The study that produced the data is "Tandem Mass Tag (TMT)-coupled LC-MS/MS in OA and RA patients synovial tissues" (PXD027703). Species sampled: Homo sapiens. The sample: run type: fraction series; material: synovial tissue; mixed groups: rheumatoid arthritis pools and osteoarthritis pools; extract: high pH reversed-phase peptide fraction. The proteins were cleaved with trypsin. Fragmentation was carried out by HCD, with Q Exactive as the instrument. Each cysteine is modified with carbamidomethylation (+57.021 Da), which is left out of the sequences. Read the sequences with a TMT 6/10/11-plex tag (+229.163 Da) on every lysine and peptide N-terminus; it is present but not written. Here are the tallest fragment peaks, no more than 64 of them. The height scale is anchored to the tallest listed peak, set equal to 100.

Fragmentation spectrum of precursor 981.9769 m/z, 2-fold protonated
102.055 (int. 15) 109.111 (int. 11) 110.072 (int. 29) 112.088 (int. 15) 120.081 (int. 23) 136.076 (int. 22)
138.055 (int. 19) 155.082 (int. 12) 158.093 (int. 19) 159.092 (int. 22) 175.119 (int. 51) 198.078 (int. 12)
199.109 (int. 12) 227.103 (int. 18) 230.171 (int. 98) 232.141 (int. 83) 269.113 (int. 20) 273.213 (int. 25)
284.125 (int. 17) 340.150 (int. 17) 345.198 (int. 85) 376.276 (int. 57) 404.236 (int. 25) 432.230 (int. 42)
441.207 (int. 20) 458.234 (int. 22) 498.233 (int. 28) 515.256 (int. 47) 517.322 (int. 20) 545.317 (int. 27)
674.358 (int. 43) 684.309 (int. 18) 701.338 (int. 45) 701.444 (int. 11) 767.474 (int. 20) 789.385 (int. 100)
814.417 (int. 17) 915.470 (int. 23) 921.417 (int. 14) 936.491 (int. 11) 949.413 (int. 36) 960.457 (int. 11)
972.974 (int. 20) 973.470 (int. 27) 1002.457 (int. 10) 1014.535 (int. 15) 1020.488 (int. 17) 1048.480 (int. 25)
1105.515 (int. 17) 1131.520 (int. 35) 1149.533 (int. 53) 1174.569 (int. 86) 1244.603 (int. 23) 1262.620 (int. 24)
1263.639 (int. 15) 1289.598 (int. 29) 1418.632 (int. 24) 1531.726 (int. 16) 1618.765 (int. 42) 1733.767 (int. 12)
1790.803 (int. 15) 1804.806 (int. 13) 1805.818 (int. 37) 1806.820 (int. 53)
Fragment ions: 175.119: y1 | 232.141: y2 | 458.234: y4 | 515.256: y5 | 701.338: y6 | 814.417: y7 | 915.470: y8 | 1014.535: y9 | 1174.569: y10 | 1289.598: y11 | 1418.632: y12 | 1531.726: y13 | 1618.765: y14 | 345.198: b1 | 432.230: b2 | 545.317: b3 | 674.358: b4 | 789.385: b5 | 949.413: b6 | 1048.480: b7 | 1149.533: b8 | 1262.620: b9 | 158.093: y1-NH3 | 441.207: y4-NH3 | 498.233: y5-NH3 | 684.309: y6-NH3 | 1131.520: b8-H2O | 1244.603: b9-H2O | 404.236: a2 | 517.322: a3 | 921.417: a6 | 1020.488: a7 | 972.974: precursor-H2O^2 | 973.470: precursor-NH3^2 | 155.082: int(GP) | 199.109: int(PE-CO) | 227.103: int(PE) | 284.125: int(GPE) | 102.055: imm(E) | 112.088: imm(R-NH3) | 159.092: imm(W) | 230.171: whole tag
Likeliest peptide: DSLEDCVTIWGPEGR [99%]
Mods: only the fixed ones
Elemental formula: C81[13C]4H132N21[15N]O29S
Theoretical neutral mass: 1961.9356 Da
Matched intensity: 75%
Bond coverage: 13 of 14
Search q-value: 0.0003
Observed mass: 1961.939 Da
Residues whose order the peaks leave open: P12-E13